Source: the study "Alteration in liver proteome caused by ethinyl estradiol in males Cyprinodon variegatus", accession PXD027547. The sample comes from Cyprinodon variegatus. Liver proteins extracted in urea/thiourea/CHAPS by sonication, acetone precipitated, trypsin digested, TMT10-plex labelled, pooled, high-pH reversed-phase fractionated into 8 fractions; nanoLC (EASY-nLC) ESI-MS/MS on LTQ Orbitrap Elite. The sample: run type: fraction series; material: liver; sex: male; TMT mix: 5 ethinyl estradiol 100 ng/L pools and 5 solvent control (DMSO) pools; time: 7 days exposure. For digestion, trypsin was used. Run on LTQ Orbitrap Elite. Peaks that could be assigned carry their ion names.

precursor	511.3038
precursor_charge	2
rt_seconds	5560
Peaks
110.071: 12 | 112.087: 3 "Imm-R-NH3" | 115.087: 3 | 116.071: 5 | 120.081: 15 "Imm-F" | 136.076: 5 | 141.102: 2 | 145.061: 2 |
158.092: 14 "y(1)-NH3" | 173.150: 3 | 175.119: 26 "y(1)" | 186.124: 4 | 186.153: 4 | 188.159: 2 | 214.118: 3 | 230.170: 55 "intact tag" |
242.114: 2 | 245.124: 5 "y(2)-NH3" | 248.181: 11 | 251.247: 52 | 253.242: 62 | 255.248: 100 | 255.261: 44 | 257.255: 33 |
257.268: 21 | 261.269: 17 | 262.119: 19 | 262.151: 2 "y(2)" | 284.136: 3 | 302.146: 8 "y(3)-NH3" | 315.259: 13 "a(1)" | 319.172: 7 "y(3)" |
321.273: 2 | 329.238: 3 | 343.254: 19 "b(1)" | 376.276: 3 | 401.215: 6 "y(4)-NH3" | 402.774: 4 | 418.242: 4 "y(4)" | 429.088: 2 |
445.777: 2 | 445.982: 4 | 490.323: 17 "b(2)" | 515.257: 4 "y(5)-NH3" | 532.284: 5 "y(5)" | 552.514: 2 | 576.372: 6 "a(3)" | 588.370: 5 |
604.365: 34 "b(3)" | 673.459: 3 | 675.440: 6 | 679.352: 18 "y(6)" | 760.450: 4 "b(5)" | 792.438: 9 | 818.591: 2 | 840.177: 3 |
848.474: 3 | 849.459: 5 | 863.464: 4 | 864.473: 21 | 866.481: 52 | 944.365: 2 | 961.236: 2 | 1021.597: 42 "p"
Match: [TMT6plex]-IFNVGSR (high, 99%)
PTMs: a TMT 6/10/11-plex tag on the N-terminus; Chemical formula: C43[13C]4H77N12[15N]O12; Monoisotopic mass: 1020.5919 Da; Mass error: +1.1 ppm; Explained intensity: 36%; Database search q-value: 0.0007; Residues whose order the peaks leave open: none